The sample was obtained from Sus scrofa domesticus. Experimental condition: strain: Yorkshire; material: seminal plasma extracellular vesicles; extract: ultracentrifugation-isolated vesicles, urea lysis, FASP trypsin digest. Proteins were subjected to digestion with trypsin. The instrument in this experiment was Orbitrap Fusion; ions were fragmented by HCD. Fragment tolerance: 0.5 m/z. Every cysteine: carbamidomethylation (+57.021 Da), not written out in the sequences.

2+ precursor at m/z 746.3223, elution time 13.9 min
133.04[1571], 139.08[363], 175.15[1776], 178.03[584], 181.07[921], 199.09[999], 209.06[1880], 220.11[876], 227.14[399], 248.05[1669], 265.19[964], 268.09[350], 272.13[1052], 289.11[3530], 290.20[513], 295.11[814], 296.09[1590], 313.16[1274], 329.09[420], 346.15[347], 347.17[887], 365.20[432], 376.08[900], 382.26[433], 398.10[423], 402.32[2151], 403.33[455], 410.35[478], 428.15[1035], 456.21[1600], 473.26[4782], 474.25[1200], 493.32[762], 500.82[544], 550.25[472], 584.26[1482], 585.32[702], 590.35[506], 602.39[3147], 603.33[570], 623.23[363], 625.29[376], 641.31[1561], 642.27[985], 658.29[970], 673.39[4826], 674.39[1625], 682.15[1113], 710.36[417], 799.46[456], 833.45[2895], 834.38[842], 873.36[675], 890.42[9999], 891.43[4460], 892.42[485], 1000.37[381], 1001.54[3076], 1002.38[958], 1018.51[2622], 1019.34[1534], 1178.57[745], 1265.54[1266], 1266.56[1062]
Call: EPSCQGCAEALNR
Match probability: 0.99
Chemical formula: C57H94N20O23S2
Theoretical neutral mass: 1490.6242 Da
Share of listed intensity explained: 67%
Backbone bonds with an ion: 12 of 12
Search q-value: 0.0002
Observed mass: 1490.630 Da
Residues the ladder does not order: none
Assigned peaks: [(890.42, "y8"), (673.39, "y6"), (473.26, "y4"), (891.43, "y8 isotope"), (289.11, "y2"), (602.39, "y5"), (833.45, "y7"), (1018.51, "y9"), (402.32, "y3"), (209.06, "b2-H2O"), (175.15, "y1"), (674.39, "y6 isotope"), (456.21, "b4-H2O"), (296.09, "b3-H2O"), (641.31, "b6-H2O"), (584.26, "b5-H2O"), (1265.54, "y11"), (682.15, "y12++"), (1266.56, "y11 isotope"), (272.13, "y2-NH3"), (199.09, "a2"), (834.38, "y7 isotope"), (1178.57, "y10"), (603.33, "y5 isotope"), (500.82, "y9-H2O++"), (403.33, "y3 isotope"), (227.14, "b2")]